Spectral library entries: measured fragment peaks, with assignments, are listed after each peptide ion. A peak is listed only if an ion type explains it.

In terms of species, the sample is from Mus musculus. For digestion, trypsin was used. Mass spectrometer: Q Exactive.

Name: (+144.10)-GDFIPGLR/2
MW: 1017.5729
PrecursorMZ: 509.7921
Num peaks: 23
112.087 5 imm(R-NH3)
120.081 21 imm(F)
145.108 23 cleaved tag
155.081 11 int PG
158.092 16 y1-NH3
174.134 9 a1
175.119 74 y1
202.130 9 b1
268.165 13 int IPG
271.176 7 y2-NH3
317.157 75 b2
328.197 6 y3-NH3
345.225 10 y3
425.250 67 y4-NH3
436.231 25 a3
442.277 84 y4
464.226 100 b3
549.315 24 a4
555.360 14 y5
577.310 63 b4
702.430 73 y6
731.385 13 b6
817.457 28 y7
Assignment confidence: 0.99

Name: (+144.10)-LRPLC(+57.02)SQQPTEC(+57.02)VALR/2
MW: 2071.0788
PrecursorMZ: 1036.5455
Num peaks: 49
112.087 17 imm(R-NH3)
133.043 12 imm(C(cam))
145.109 30 cleaved tag
157.108 10 y1-H2O
158.092 22 y1-NH3
175.119 100 y1
181.097 11 int PT-H2O
199.108 12 int PT
230.198 13 a1
232.111 14 int C(+57.02)V-CO
258.193 24 b1
260.106 13 int C(+57.02)V
271.176 17 y2-NH3
290.080 10 int EC(+57.02)
310.139 20 int PTE-H2O
328.150 18 int PTE
331.143 14 int C(+57.02)VA
342.214 10 y3-NH3
359.239 14 y3
371.174 15 int PLC(+57.02)
386.299 12 a2
397.268 57 b2-NH3
414.294 49 b2
458.307 11 y4
460.185 13 int EC(+57.02)VA
488.181 20 int PTEC(+57.02)
564.309 48 b8^2
586.265 11 int PLC(+57.02)SQ
607.405 20 b4-NH3
618.339 40 y5
654.354 11 b10-H2O^2
714.323 11 int PLC(+57.02)SQQ
727.881 13 b11^2
767.436 12 b5-NH3
871.495 11 b6
945.481 49 y8
971.557 16 a7
982.529 11 b7-NH3
999.554 36 b7
1028.036 15 p-NH3^2
1073.538 12 y9
1099.616 53 a8
1110.586 19 b8-NH3
1127.611 64 b8
1288.631 14 y11
1426.760 12 a11
1448.661 10 y12
1454.756 11 b11
1658.798 39 y14
Assignment confidence: 0.99

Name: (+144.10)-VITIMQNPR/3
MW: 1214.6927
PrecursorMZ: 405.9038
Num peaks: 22
101.071 7 imm(Q)
104.053 26 imm(M)
145.108 43 cleaved tag
158.092 10 y1-NH3
175.119 37 y1
216.182 12 a1
243.109 5 int QN
244.177 36 b1
255.145 42 y2-NH3
260.106 6 int MQ
272.171 37 y2
357.262 26 b2
369.188 16 y3-NH3
386.214 23 y3
430.314 4 a3
440.299 100 b3-H2O
458.309 29 b3
496.263 9 y4-H2O
497.246 24 y4-NH3
514.273 43 y4
553.384 11 b4-H2O
645.314 27 y5
Assignment confidence: 0.99